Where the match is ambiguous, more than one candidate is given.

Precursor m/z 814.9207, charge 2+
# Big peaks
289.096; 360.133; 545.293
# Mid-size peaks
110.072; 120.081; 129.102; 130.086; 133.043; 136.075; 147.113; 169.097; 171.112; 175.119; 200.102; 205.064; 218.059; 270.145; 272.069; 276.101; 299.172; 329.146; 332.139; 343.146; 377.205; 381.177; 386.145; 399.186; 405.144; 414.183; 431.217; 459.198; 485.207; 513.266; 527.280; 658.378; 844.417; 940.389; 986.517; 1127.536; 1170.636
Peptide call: C[Carbamidomethyl]GAAVALNDVLPATEK
How sure: high, 99%
Theoretical neutral mass: 1627.8240 Da
Mass error: +1.8 ppm
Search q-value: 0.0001
Protein: Anchored cell wall protein 5 (acw-5, Q1K686)
Precursor neutral mass: 1627.827 Da
Peaks accounted for: y1-H2O+ at 129.102, y1-NH3+ at 130.086, a1+ at 133.043, y1+ at 147.113, PA internal at 169.097, AV internal at 171.112, GAA internal at 200.102, b2+ at 218.059, PAT internal at 270.145, b3+ at 289.096, ALN internal at 299.172, NDV internal at 329.146, a4+ at 332.139, b4+ at 360.133, y3+ at 377.205, PATE internal at 399.186, y4-NH3+ at 431.217, b5+ at 459.198, y5-H2O+ at 527.280, y5+ at 545.293, y6+ at 658.378, y9+ at 986.517, y11+ at 1170.636

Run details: This one is from Neurospora crassa. Conditions of this sample: strain: FGSC 2489; genotype: wild type; medium: Vogel's salts, pre-grown on 2% sucrose; treatment: glucomannodextrins; dose: 2 mM; time: 2 minute. Digestion protease: trypsin. Acquired on Q Exactive.